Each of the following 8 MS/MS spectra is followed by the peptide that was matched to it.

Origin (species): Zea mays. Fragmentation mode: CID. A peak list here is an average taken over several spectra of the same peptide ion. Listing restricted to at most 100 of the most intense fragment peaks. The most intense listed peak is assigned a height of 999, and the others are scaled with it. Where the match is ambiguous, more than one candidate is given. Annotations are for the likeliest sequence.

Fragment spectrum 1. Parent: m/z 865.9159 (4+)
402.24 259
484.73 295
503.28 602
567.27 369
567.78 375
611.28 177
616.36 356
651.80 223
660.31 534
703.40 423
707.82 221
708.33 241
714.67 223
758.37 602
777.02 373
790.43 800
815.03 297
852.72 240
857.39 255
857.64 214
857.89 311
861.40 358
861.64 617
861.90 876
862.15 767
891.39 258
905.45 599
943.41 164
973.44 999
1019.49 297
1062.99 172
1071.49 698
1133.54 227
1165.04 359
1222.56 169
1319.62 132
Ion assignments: {"y4": 402.24, "y5 +T": 503.28, "y6 +L": 616.36, "y7 +S": 703.40, "y8 +S": 790.43, "y9 +D": 905.45, "y10 +N": 1019.49, "y11 +N": 1133.54, "y11^2": 567.27, "y12 +W": 1319.62, "y12^2": 660.31, "b9^2": 484.73, "b12^2 +PYW": 707.82, "b18^2": 973.44, "b20^2 +PV": 1071.49, "b20^3": 714.67, "b23^3 +WNN": 852.72, "y12-17^2": 651.80, "b20-17^2": 1062.99, "precursor-18^4": 861.40, "precursor-17^4": 861.64, "internal-PVWNN": 611.28, "y11^2+i": 567.78, "b12^2+i": 708.33, "precursor-17^4+i": 861.90, "precursor-17^4+2i": 862.15}
Putative IDs:
- HRPSSAFNAPYWTTNSGAPVWNNDSSLTVGAR	0.90
Bonds covered: 12 of 31; Species: Zea mays

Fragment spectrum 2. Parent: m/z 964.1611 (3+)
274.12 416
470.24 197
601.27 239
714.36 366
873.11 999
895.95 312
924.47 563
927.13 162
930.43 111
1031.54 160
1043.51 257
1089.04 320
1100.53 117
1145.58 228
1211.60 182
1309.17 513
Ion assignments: {"y16^2": 895.95, "y17^2 +G": 924.47, "y19^2 +TL": 1031.54, "y20^2 +D": 1089.04, "y21^2 +L": 1145.58, "y24^2 +PVM": 1309.17, "y24^3": 873.11, "b2 +LC(+57.02)": 274.12, "b4 +PV": 470.24, "b5 +M": 601.27, "b6 +L": 714.36, "b8 +DT": 930.43, "b9 +L": 1043.51, "b10 +G": 1100.53}
Putative IDs:
- LC(+57.02)PVMLDTLGPEIQVHNSTGEPIELK	0.90
Bonds covered: 8 of 25

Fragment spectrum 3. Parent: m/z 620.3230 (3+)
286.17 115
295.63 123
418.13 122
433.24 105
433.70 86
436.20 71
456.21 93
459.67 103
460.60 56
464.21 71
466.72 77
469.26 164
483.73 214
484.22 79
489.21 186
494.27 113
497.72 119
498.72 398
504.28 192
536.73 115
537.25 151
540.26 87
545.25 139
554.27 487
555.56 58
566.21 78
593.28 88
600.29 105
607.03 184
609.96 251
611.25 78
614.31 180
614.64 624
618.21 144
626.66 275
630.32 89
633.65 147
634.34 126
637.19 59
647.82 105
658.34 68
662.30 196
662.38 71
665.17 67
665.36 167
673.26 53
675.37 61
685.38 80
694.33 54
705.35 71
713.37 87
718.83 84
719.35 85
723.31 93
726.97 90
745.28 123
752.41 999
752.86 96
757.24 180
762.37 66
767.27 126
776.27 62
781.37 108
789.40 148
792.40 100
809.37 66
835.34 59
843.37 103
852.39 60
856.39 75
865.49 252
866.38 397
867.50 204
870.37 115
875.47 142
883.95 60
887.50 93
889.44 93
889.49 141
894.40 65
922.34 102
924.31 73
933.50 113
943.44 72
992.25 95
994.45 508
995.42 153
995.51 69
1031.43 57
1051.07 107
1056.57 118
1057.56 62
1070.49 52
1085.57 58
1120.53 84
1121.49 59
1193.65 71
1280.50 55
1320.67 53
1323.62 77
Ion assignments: {"y5": 665.36, "y6 +S": 752.41, "y7 +I": 865.49, "y7^2": 433.24, "y11^2": 647.82, "b4": 494.27, "b6 +AE": 694.33, "b7 +D": 809.37, "b8 +G": 866.38, "b8^2": 433.70, "b9 +Q": 994.45, "b9^2": 497.72, "b10^2 +I": 554.27, "b12 +SE": 1323.62, "b12^2": 662.30, "b13^2 +I": 718.83, "b9-17^2": 489.21, "b10-18^2": 545.25, "a7": 781.37, "precursor-18^3": 614.31, "precursor-17^3": 614.64}
Putative IDs:
- KVEHAEDGQISEIIYK	0.99
Bonds covered: 10 of 15

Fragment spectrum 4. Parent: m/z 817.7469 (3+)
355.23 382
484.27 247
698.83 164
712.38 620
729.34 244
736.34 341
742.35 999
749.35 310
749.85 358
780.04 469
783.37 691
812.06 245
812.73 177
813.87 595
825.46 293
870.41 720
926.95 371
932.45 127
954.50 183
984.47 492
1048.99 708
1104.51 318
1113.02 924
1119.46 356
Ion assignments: {"y9": 932.45, "y13^2": 698.83, "y14^2 +T": 749.35, "y15^2 +E": 813.87, "y16^2 +I": 870.41, "y17^2 +I": 926.95, "y18^2 +D": 984.47, "y19^2 +E": 1048.99, "y20^2 +Q": 1113.02, "y20^3": 742.35, "y21^3 +I": 780.04, "b3 +IIQ": 355.23, "b4 +E": 484.27, "b6 +DI": 712.38, "b7 +I": 825.46, "b8 +E": 954.50, "y20-17^2": 1104.51, "precursor-17^3": 812.06, "y14^2+i": 749.85}
Putative IDs:
- IIQEDIIETVNNHPSAGWTASR	0.90
Bonds covered: 10 of 21

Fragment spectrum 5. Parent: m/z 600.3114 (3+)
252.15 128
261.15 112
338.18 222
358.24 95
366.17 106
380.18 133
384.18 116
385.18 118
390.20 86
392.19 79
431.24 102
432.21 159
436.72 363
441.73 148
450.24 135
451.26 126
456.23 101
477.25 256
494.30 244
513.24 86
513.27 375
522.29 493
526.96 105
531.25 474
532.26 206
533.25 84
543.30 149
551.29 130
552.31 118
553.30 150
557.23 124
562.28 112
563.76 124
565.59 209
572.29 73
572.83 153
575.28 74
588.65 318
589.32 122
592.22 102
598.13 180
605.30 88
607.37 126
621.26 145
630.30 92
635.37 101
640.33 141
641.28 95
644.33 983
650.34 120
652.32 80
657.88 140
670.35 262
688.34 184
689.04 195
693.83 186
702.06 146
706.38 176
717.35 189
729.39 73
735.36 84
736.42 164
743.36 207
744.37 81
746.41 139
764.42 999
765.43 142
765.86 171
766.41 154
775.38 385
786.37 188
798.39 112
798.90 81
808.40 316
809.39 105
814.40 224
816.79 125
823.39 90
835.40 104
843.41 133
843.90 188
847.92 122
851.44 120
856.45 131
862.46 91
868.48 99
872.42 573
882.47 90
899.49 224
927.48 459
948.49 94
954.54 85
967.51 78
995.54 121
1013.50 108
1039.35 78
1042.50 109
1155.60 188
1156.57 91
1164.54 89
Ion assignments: {"y3 +EVH": 384.18, "y4 +F": 531.25, "y5 +L": 644.33, "y6 +M": 775.38, "y7 +P": 872.42, "y7^2": 436.72, "y9 +EY": 1164.54, "y14^2": 843.41, "b5": 522.29, "b6 +I": 635.37, "b7 +E": 764.42, "b8 +Y": 927.48, "b10 +PM": 1155.60, "y3-18": 366.17, "y4-18": 513.24, "y10-18^2": 630.30, "y13-18^2": 798.90, "b7-18": 746.41, "a5": 494.30, "a7": 736.42, "a8": 899.49, "internal-SLH": 338.18, "internal-HIE": 380.18, "internal-LFE": 390.20, "internal-MLF": 392.19, "internal-SLHI": 451.26, "internal-PMLFEV": 717.35, "b7+i": 765.43, "y14^2+i": 843.90}
Putative IDs:
- LASLHIEYPMLFEVH	0.99
Bonds covered: 9 of 14

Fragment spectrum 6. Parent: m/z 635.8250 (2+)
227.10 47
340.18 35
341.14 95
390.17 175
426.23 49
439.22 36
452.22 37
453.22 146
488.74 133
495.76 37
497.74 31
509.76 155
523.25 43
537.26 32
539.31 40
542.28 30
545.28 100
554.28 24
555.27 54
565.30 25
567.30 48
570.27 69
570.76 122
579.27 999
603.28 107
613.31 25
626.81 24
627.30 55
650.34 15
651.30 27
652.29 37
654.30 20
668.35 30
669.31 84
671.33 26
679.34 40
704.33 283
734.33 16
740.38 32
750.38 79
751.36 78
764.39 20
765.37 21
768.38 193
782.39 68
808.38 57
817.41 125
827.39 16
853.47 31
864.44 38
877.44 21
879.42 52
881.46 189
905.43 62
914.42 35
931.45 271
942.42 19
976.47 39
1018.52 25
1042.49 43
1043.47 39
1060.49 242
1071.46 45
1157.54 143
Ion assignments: {"y3 +HAY": 390.17, "y5 +NV": 603.28, "y6 +T": 704.33, "y7 +L": 817.41, "y8 +N": 931.45, "y9 +E": 1060.49, "y10 +P": 1157.54, "y10^2": 579.27, "b3 +IPE": 340.18, "b5 +NL": 567.30, "b6 +T": 668.35, "b7 +N": 782.39, "b8 +V": 881.46, "b9 +H": 1018.52, "b9^2": 509.76, "b10^2 +A": 545.28, "y8-17": 914.42, "y9-18": 1042.49, "y9-17": 1043.47, "y10-18^2": 570.27, "y10-17^2": 570.76, "b6-18": 650.34, "b7-18": 764.39, "b7-17": 765.37, "b8-17": 864.44, "a5": 539.31, "a8": 853.47, "precursor-18^2": 626.81, "precursor-17^2": 627.30, "internal-PE": 227.10, "internal-PEN": 341.14, "internal-TNVH": 452.22, "internal-PENLT": 555.27, "internal-PENLTN": 669.31}
Putative IDs:
- IPENLTNVHAY	0.99
Bonds covered: 10 of 10

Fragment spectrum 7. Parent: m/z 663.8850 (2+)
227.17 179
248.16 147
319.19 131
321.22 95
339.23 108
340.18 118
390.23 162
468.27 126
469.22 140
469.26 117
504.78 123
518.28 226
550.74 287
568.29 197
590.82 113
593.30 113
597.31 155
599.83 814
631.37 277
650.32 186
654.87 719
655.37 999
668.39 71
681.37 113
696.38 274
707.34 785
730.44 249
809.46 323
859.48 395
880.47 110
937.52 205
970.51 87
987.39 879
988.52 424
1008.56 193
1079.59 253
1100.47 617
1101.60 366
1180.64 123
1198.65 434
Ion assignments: {"y2 +TK": 248.16, "y3 +A": 319.19, "y4 +A": 390.23, "y5 +Q": 518.28, "y6 +I": 631.37, "y7 +V": 730.44, "y8 +E": 859.48, "y9 +E": 988.52, "y10 +L": 1101.60, "y11 +P": 1198.65, "y11^2": 599.83, "b3 +KPL": 339.23, "b4 +E": 468.27, "b5 +E": 597.31, "b6 +V": 696.38, "b7 +I": 809.46, "b8 +Q": 937.52, "b8^2": 469.26, "b9 +A": 1008.56, "b9^2": 504.78, "b10 +A": 1079.59, "b11 +T": 1180.64, "b11^2": 590.82, "y9-18": 970.51, "b3-18": 321.22, "b6-17^2": 340.18, "a6": 668.39, "precursor-18^2": 654.87, "precursor-17^2": 655.37, "internal-PLEE": 469.22, "internal-PLEEV": 568.29, "internal-PLEEVI": 681.37}
Putative IDs:
- KPLEEVIQAATK	0.99
Bonds covered: 11 of 11

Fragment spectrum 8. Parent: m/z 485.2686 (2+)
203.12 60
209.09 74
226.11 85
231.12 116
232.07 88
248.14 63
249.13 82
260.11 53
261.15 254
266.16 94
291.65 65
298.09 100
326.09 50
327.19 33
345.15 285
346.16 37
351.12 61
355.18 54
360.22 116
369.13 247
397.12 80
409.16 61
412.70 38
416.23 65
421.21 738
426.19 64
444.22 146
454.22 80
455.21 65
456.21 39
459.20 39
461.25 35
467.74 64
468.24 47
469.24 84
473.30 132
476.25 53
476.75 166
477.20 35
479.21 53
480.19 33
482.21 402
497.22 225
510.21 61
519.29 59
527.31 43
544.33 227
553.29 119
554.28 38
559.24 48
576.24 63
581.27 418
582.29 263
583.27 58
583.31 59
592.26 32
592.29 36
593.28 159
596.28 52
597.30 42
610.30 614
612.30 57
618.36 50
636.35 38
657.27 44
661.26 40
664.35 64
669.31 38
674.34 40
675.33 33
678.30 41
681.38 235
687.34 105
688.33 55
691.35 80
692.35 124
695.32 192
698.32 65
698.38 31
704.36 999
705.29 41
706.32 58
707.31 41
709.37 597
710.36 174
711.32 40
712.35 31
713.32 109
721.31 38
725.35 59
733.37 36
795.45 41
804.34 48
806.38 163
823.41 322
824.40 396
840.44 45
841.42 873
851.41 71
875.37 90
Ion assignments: {"y2 +NK": 261.15, "y3 +V": 360.22, "y4 +L": 473.30, "y5 +A": 544.33, "y6 +C(+57.02)": 704.36, "y7 +H": 841.42, "y7^2": 421.21, "b2 +KH": 266.16, "b3 +C(+57.02)": 426.19, "b4 +A": 497.22, "b5 +L": 610.30, "b6 +V": 709.37, "b6^2": 355.18, "b7 +N": 823.41, "y5-17": 527.31, "y6-17": 687.34, "y7-17": 824.40, "y7-17^2": 412.70, "b2-18": 248.14, "b2-17": 249.13, "b3-17": 409.16, "b4-18": 479.21, "b4-17": 480.19, "b5-18": 592.29, "b5-17": 593.28, "b6-18": 691.35, "b6-17": 692.35, "b7-17": 806.38, "a6": 681.38, "precursor-18^2": 476.25, "precursor-17^2": 476.75, "internal-C(+57.02)A": 232.07, "internal-HC(+57.02)": 298.09, "internal-LVN": 327.19, "internal-C(+57.02)AL": 345.15, "internal-HC(+57.02)A": 369.13, "internal-C(+57.02)ALV": 444.22, "internal-HC(+57.02)AL": 482.21, "internal-C(+57.02)AL+i": 346.16, "y6-17+i": 688.33, "b6+i": 710.36}
Putative IDs:
- KHC(+57.02)ALVNK	0.99
Bonds covered: 7 of 7